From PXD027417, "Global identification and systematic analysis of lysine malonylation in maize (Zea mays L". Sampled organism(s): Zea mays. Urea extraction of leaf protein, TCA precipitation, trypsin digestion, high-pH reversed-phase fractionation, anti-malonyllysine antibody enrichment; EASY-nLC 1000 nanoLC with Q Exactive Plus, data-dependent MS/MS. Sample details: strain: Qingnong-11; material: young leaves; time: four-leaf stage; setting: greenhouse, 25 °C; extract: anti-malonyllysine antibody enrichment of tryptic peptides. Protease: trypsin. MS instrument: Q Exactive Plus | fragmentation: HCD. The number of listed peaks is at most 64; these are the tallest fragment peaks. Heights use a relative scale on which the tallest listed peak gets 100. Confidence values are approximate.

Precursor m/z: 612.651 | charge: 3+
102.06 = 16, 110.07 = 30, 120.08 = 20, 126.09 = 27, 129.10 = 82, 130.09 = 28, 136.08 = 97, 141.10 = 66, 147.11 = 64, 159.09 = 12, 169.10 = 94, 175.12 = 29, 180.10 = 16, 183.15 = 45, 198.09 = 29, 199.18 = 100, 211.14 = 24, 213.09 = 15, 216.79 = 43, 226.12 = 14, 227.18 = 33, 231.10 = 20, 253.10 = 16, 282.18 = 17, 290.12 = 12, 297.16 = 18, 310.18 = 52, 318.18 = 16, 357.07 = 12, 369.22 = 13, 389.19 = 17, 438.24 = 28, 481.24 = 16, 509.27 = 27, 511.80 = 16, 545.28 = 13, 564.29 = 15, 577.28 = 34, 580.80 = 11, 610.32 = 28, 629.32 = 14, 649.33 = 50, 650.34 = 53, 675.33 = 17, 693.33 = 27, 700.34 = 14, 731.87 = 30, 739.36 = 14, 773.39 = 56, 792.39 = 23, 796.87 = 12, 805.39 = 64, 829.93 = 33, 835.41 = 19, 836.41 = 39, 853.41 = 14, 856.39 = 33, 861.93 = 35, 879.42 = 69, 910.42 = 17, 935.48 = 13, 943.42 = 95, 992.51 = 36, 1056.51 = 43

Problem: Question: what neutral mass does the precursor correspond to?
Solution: By the relation M = (m/z − 1.00728) × 3, M is 1834.931 Da.

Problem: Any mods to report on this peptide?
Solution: Yes, modified as follows: oxidation on M3.

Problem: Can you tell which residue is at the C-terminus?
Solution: K, that is, lysine.

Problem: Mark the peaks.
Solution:
* 147.11 = y1 +K
* 310.18 = y2 +Y
* 438.24 = y4 +GA
* 509.27 = y5 +A
* 610.32 = y6 +T
* 739.36 = y7 +E
* 853.41 = y8 +N
* 910.42 = y9 +G
* 675.33 = y13++
* 731.87 = y14++ +L
* 805.39 = y15++ +M[Oxidation]
* 861.93 = y16++ +L
* 227.18 = b2 +IL
* 129.10 = y1-H2O
* 130.09 = y1-NH3
* 773.39 = y15-CH4SO++
* 796.87 = y15-NH3++
* 829.93 = y16-CH4SO++
* 836.41 = b16-H2O++
* 199.18 = a2
* 102.06 = immonium E
* 136.08 = immonium Y

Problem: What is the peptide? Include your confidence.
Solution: ILM[Oxidation]LRPADGNETAGAYK
Chance of being right: 99%
Other candidates: none in contention

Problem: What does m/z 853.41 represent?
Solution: The annotation at m/z 853.41 is y8, which stands for the last 8 residues (NETAGAYK), charge 1+.

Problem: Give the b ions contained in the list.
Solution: b2.